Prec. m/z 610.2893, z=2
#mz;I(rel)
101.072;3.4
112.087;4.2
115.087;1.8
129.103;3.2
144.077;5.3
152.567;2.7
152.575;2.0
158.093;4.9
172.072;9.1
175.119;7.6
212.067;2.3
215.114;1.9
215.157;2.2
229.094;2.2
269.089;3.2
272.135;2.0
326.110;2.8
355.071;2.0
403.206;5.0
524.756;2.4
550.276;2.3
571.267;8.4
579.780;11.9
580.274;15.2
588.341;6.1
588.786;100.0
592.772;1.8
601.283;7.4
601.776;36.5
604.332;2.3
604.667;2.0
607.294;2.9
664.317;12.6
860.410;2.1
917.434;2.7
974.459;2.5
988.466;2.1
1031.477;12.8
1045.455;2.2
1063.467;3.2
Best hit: (+43.01)-QGGGGRGGFGGGGR
Estimated probability: 80%
Alternatives: none
Measured neutral mass: 1218.564 Da
Ion assignments: 101.072 (Q immonium); 112.087 (R-NH3 immonium); 144.077 (a1); 158.093 (y1-NH3); 172.072 (b1); 175.119 (y1); 212.067 (b2-NH3); 215.114 (y2-NH3); 229.094 (b2); 269.089 (b3-NH3); 272.135 (y3-NH3); 326.110 (b4-NH3); 403.206 (y5); 524.756 (y13++); 550.276 (y6); 601.283 (precursor-H2O++); 601.776 (precursor-NH3++); 607.294 (y7); 664.317 (y8); 860.410 (y10-NH3); 917.434 (y11-NH3); 974.459 (y12-NH3); 1031.477 (y13-NH3); 1045.455 (b13)

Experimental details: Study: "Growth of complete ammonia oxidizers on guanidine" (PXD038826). Sample from Candidatus Nitrospira inopinata. The protease used was trypsin. MS/MS on Q Exactive HF, fragmentation by HCD.